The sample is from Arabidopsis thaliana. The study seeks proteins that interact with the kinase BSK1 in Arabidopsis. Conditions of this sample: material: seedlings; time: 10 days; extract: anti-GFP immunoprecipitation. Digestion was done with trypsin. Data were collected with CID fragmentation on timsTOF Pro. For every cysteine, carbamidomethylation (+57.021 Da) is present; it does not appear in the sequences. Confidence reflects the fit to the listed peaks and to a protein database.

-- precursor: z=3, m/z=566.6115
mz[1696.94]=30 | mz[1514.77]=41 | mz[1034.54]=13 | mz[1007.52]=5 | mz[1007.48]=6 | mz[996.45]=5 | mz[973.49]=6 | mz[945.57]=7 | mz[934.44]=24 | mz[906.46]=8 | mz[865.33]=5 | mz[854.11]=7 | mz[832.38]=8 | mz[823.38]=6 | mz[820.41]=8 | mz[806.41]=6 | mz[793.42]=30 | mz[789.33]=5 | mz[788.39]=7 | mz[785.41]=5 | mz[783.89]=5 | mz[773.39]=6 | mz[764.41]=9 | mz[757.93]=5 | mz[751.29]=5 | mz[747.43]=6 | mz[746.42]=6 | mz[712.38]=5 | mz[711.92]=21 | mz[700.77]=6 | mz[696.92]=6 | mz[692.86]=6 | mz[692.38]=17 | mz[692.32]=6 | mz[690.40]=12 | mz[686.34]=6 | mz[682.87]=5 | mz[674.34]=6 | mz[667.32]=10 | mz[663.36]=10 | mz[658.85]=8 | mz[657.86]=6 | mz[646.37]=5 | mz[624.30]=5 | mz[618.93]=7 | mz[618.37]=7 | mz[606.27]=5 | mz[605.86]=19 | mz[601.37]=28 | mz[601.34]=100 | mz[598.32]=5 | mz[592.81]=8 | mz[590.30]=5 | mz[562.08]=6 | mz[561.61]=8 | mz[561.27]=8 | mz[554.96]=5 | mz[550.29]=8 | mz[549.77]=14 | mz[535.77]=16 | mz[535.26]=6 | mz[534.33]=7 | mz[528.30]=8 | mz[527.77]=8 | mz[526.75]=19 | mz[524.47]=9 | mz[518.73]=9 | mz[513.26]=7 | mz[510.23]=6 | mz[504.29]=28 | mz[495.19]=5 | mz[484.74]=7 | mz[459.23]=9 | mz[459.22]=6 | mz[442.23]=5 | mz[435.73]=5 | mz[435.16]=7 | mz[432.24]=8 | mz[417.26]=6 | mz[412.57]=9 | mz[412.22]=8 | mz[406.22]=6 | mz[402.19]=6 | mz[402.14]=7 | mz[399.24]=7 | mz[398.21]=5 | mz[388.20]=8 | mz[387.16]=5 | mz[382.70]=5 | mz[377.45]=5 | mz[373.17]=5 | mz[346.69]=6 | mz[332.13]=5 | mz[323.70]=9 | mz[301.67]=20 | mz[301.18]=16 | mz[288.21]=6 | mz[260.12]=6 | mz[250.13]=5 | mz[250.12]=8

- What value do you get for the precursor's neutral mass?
  From (m/z − 1.00728) × 3 we get 1696.813 Da.

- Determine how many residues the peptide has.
  Residue count: 13.

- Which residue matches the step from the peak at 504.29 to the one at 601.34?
  The gap amounts to 97.05; the matching residue is proline (P) at residue mass 97.05.

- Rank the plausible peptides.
  KRNYEENYPSELR
Conf.: 99%

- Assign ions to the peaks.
  288.21,y2
382.70,y6 2+
399.24,b3
402.19,b6-NH3 2+
459.22,b7-NH3 2+
504.29,y4
601.34,y5
674.34,b5-NH3
764.41,y6
820.41,b6
934.44,b7
1007.48,y8

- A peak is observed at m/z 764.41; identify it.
  The peak at m/z 764.41 is assigned to y6, which represents the last 6 residues (YPSELR), charge 1+.